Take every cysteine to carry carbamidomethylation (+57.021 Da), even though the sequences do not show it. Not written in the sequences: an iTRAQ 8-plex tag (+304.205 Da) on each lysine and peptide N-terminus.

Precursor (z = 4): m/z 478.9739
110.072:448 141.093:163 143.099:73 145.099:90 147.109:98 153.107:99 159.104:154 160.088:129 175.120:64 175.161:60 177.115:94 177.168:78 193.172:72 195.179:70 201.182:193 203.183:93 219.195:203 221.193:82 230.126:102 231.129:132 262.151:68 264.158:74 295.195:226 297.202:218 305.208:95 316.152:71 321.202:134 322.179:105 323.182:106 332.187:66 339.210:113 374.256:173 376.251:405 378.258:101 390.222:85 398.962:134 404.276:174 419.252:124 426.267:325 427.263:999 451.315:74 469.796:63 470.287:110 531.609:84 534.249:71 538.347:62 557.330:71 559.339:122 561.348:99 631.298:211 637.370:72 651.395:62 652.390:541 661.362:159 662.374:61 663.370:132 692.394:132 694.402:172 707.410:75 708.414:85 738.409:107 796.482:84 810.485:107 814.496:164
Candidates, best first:
- VHSCDQNHPCQAR	doubtful
Ions assigned: y1 +R (175.120); y4 +CQA (534.249); y5 +P (631.298); y5^2+ (316.152); b1 +V (404.276); Imm-H (110.072)

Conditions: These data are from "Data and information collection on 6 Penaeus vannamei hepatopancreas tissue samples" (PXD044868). Sample organism: Penaeus vannamei. Sample details: material: hepatopancreas; treatment: white spot syndrome virus infection; time: 12 h post infection. Protease for the digest: trypsin. Spectra were acquired on Q Exactive HF.